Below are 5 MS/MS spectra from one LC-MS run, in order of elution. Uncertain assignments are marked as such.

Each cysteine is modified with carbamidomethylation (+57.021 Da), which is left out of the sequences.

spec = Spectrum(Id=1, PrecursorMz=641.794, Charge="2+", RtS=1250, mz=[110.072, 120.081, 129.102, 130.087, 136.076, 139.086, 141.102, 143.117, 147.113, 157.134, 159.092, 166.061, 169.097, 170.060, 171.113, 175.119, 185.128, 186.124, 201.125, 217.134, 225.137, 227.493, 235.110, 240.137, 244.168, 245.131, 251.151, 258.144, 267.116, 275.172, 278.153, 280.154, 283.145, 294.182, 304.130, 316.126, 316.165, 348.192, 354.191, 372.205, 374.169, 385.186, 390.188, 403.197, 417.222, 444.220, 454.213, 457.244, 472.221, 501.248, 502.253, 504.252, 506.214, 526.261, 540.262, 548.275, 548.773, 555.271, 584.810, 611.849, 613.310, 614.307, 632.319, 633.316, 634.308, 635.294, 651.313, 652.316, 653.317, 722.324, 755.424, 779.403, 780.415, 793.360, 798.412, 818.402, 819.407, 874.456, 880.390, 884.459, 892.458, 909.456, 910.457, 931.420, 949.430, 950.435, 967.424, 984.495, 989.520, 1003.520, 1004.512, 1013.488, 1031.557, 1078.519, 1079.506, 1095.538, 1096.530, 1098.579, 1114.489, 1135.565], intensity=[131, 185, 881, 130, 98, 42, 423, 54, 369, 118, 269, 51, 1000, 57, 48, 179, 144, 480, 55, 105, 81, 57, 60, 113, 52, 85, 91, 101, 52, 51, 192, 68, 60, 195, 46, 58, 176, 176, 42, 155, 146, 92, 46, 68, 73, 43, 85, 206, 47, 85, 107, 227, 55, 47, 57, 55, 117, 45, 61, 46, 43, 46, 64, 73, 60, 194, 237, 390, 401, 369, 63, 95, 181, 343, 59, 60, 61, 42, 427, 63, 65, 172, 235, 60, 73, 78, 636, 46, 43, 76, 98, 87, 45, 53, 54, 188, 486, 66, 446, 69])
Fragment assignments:
169.097,b2
967.424,y11
1114.489,y12
880.390,y10
141.102,a2
722.324,y8
793.360,y9
504.252,y6
635.294,y7
120.081,F immonium
175.119,y1
316.165,b3
385.186,b4-H2O
417.222,y5
403.197,b4
472.221,b5-H2O
Assignment: [Delta:H(2)C(2)]-AAFSSASMSGGAGR, 85%
Share of listed intensity explained: 33%
From protein: KRT4 protein (KRT4, A4IFP2)
Location: 28-41

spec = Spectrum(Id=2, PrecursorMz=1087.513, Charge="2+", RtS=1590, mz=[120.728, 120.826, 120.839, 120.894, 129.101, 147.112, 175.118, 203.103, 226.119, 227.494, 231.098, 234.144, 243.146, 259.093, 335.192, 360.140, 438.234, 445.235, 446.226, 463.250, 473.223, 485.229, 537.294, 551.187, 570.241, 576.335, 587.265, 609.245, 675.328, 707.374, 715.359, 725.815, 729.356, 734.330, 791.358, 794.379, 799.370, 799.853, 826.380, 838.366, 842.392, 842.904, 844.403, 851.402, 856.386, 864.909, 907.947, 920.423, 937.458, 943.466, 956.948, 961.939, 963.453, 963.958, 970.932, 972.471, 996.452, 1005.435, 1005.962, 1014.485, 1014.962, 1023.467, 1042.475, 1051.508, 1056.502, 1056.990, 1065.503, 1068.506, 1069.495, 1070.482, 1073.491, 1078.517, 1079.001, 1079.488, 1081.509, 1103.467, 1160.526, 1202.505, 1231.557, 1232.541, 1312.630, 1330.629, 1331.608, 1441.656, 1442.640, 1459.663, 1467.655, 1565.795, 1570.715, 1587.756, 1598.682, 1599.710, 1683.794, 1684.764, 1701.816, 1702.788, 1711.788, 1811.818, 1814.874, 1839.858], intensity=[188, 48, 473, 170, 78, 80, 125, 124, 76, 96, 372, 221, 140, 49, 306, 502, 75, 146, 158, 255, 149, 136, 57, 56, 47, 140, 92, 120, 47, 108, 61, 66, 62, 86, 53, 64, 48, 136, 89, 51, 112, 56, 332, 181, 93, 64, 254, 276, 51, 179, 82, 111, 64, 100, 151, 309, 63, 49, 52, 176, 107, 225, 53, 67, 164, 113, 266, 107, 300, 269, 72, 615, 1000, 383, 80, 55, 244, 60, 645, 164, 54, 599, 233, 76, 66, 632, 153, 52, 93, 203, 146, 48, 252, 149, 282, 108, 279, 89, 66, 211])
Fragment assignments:
1079.001,precursor-NH3^2
1231.557,y11
1459.663,y13
1078.517,precursor-H2O^2
1330.629,y12
360.140,b3
231.098,b2
844.403,b7
972.471,y17^2
335.192,y3
1701.816,y15
1711.788,b15
920.423,b16^2
463.250,y4
907.947,y16^2
1683.794,y15-H2O
1160.526,y10
234.144,y2
1839.858,b16
1587.756,y14
851.402,y15^2
943.466,b8
446.226,y4-NH3
1467.655,b13
970.932,b17^2
1684.764,y15-NH3
473.223,b4
445.235,y4-H2O
1598.682,b14
576.335,y5
243.146,internal-NK
799.853,b14^2
203.103,a2
842.392,y15-H2O^2
961.939,b17-H2O^2
707.374,y6
963.958,y17-NH3^2
1570.715,y14-NH3
856.386,b15^2
587.265,b5
734.330,b13^2
147.112,y1
129.101,y1-H2O
1441.656,y13-H2O
1073.491,y9
725.815,b13-NH3^2
1442.640,y13-NH3
1814.874,y16
794.379,y14^2
963.453,y17-H2O^2
715.359,b6
842.904,y15-NH3^2
1312.630,y12-H2O
1005.962,b18-NH3^2
259.093,internal-EE
570.241,b5-NH3
Assignment: TEELNKEVASNTEMIQTSK with a sodium ion in place of a proton (+21.982 Da) (unlocalised), 90%
From protein: KRT15 protein (KRT15, Q17QL7)
Location: 299-317

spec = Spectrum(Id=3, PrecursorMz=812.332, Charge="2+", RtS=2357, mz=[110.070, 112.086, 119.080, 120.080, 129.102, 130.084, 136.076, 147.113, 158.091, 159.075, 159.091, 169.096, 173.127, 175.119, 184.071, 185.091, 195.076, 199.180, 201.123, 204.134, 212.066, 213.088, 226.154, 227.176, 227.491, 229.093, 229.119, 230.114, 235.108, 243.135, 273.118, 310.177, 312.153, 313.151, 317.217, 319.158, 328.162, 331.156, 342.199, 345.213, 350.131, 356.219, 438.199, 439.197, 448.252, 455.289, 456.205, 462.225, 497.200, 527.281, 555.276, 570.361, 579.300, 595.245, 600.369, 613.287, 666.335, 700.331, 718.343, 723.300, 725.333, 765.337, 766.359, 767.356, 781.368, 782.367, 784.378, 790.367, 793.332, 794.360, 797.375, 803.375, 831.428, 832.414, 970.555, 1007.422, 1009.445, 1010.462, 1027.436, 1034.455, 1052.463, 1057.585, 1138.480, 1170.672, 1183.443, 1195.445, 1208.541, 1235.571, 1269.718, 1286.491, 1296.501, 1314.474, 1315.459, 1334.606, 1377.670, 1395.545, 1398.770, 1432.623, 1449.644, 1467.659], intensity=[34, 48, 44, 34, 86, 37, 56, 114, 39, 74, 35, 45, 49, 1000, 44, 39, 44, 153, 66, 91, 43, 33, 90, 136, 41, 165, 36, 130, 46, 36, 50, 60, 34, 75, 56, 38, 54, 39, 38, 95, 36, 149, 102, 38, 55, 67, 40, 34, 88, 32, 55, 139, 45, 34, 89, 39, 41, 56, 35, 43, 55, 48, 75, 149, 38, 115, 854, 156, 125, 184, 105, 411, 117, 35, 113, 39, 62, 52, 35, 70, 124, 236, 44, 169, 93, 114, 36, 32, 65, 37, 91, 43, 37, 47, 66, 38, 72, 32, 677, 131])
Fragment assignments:
229.093,b2
147.113,y1
1195.445,y9
1183.443,b10
1296.501,y10
129.102,y1-H2O
310.177,y2
136.076,Y immonium
328.162,b3
1314.474,b11
212.066,b2-NH3
1395.545,y11
1286.491,a11
130.084,y1-NH3
Assignment: NNVTPDMMEEMYK and a sodium ion in place of a proton (+21.982 Da), position not fixed by the fragments, 30%

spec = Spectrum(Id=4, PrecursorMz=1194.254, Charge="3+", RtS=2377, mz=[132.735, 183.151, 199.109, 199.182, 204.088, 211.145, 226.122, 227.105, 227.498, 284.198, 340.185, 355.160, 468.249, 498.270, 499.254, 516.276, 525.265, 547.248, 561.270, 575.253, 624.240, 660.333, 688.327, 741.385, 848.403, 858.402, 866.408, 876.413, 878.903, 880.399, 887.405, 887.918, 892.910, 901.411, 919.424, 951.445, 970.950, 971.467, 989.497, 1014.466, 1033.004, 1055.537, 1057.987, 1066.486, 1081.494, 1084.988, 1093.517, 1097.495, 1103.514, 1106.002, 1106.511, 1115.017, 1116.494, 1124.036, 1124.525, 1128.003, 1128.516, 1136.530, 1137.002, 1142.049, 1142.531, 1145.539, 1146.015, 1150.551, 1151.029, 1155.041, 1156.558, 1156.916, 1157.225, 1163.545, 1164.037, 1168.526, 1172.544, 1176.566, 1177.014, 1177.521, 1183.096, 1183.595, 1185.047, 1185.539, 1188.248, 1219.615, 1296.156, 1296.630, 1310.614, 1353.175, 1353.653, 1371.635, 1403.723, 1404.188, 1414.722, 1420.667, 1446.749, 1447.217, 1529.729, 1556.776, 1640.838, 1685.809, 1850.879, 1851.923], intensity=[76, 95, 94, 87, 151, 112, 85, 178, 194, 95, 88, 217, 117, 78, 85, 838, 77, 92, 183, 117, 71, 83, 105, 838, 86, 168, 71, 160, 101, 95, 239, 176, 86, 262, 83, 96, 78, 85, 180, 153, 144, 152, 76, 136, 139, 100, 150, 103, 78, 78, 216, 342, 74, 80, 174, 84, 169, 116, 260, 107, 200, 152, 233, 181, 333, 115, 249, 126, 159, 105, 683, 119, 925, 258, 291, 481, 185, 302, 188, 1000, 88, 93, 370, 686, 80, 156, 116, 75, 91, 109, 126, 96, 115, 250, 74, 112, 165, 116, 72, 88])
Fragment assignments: no assignments
Assignment: unidentified

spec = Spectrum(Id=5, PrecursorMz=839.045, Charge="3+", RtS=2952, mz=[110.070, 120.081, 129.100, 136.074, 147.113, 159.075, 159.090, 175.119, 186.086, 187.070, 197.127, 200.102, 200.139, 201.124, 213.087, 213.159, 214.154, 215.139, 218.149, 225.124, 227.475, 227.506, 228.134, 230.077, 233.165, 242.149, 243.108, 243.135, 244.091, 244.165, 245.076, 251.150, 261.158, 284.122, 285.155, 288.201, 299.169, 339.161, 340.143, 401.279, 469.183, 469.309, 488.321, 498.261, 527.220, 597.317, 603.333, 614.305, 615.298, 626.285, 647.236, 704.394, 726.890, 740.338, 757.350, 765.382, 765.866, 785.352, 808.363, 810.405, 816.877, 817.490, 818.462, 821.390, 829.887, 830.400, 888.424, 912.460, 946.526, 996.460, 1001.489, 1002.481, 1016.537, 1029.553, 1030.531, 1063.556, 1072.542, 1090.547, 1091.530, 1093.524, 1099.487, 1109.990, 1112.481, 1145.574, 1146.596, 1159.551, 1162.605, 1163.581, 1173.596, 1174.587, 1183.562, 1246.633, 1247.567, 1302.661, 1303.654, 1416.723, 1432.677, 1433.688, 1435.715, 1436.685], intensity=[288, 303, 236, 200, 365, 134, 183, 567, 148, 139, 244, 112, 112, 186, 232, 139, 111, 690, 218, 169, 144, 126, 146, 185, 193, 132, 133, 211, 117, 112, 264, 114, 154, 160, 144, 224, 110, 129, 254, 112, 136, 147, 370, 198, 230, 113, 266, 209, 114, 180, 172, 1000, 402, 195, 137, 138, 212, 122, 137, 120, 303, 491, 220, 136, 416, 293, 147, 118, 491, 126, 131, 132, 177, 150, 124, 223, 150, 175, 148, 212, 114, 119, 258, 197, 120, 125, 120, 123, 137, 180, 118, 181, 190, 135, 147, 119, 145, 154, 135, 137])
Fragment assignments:
704.394,y6
215.139,a2
175.119,y1
817.490,y7
946.526,y8
488.321,y4
816.877,y14-NH3^2
120.081,F immonium
288.201,y2
243.135,b2
647.236,b5
225.124,b2-H2O
1433.688,y12-H2O iso1
1432.677,y12-H2O
Assignment: ELDECFAQANDQM[Oxidation]EITDSLIR with an M+1 precursor, 85%
Share of listed intensity explained: 27%
From protein: Desmoplakin (DSP, E1BKT9)
Location: 116-136

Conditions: Material from Bos taurus was analysed. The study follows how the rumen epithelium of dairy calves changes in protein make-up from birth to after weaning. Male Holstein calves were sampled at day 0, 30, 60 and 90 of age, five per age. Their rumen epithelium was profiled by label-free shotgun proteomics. Proteolysis: trypsin. Data were collected with HCD fragmentation on Q Exactive HF.